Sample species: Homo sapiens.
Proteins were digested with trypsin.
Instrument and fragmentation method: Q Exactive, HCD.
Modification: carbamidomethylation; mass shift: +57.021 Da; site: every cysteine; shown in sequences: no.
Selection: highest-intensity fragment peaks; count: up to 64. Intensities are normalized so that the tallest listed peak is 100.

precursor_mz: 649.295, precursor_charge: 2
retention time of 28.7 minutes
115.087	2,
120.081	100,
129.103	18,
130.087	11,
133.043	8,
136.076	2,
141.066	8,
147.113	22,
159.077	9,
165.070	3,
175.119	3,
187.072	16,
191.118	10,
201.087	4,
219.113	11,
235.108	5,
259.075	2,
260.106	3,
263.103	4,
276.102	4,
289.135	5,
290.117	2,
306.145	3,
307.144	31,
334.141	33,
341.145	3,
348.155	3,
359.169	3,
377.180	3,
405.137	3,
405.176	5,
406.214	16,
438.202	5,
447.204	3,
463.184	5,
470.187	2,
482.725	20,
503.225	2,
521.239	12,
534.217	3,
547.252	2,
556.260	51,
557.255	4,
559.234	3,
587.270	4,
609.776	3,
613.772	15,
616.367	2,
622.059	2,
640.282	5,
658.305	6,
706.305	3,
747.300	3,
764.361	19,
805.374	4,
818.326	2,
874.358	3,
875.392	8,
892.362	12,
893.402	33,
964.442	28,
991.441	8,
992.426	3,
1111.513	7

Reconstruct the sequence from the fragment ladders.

Given a precursor m/z of 649.295 and a charge of 2+, the neutral mass equals 1296.575 Da.

y ladder, starting at 19.018 for water plus a proton, read from the C-terminus:
y1 147.113: +128.095 = K
y2 307.144: +160.031 = C(+57.02)
y3 406.214: +99.070 = V
y4 521.239: +115.025 = D
y6 764.361: +243.122 = a gap that may be D + K, or R + S (this step gives no order)
y7 893.402: +129.041 = E
y8 964.442: +71.040 = A
y9 1111.513: +147.071 = F
Delta mass, final y ion to intact peptide (MH+): 186.07 = a gap that may be W, or A + D, or E + G (this step gives no order)

b ladder, starting at 1.007 for a proton, read from the N-terminus:
b ion 187.072: +186.065 = a gap that may be W, or A + D, or E + G (this step gives no order)
b ion 334.141: +147.069 = F
b ion 405.176: +71.035 = A
b ion 534.217: +129.041 = E
b ion 892.362: +358.145 = a gap of unknown composition
b ion 991.441: +99.079 = V
Delta mass, final b ion to full peptide (MH+ minus water): 288.13 = a gap that may be C(+57.02) + K (this step gives no order)

That gives [186.065 Da]FAE[243.122 Da]DVCK; these steps do not settle the rest.

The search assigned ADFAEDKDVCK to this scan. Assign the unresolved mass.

Gap 186.065 -> AD (186.064)
Gap 243.122 -> DK (243.122)
Whole peptide: calculated 1296.566 Da, measured 1296.575.

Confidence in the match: 0.99
Peak annotations:
120.08: immonium F
129.10: y(1)-18
130.09: y(1)-17
133.04: immonium C(cam)
147.11: y(1)
159.08: a(2)
187.07: b(2)
191.12: FA-28 internal
201.09: AE internal
219.11: FA internal
235.11: DF-28 internal
260.11: VC internal
263.10: DF internal
289.14: y(2)-18
290.12: y(2)-17
306.15: a(3)
307.14: y(2)
334.14: b(3)
348.16: FAE internal
377.18: a(4)
405.18: b(4)
406.21: y(3)
438.20: y(7)-18^2
447.20: y(7)^2
463.18: DFAE internal
482.73: y(8)^2
503.23: y(4)-18
521.24: y(4)
534.22: b(5)
547.25: y(9)-18^2
556.26: y(9)^2
613.77: y(10)^2
640.28: precursor-18^2
764.36: y(6)
874.36: b(8)-18
875.39: y(7)-18
892.36: b(8)
893.40: y(7)
964.44: y(8)
991.44: b(9)
1111.51: y(9)